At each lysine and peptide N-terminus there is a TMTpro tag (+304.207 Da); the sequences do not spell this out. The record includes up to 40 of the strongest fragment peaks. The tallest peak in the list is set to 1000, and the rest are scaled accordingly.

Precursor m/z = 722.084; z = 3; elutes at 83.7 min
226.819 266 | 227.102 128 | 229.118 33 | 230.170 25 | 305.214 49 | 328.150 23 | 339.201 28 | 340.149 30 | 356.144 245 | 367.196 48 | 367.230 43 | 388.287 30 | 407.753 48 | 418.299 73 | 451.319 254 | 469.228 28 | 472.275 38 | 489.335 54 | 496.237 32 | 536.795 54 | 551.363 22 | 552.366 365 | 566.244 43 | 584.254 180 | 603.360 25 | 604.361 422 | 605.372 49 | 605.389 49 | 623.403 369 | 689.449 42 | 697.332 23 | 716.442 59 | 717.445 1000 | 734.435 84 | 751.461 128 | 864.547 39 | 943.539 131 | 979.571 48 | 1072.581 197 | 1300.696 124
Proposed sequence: IADLPEEIDLQATK
ID confidence: 0.99
Modifications: only the fixed ones
Share of listed intensity explained: 83%
Backbone bonds with an ion: 12 of 13
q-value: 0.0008
Protein match: ATP synthase epsilon chain (atpC, Q6MGM8)
Protein positions: 83-96
Specificity: one end was not made by the enzyme
Residues the ladder does not order: P5-E6
Fragment matches: internal-PE (227.102), internal-DL (229.118), tag ion (305.214), internal-PEE (356.144), y4-18^2 (367.230), b1 (418.299), y1 (451.319), internal-LPEE (469.228), b2 (489.335), y2 (552.366), internal-PEEID (584.254), b3 (604.361), y3-18 (605.389), y3 (623.403), a4 (689.449), b4 (717.445), y4-17 (734.435), y4 (751.461), y5 (864.547), b6 (943.539), y6 (979.571), b7 (1072.581), b9 (1300.696)

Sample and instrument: Protease used: trypsin. Tandem mass spectra were obtained on Orbitrap Fusion Lumos.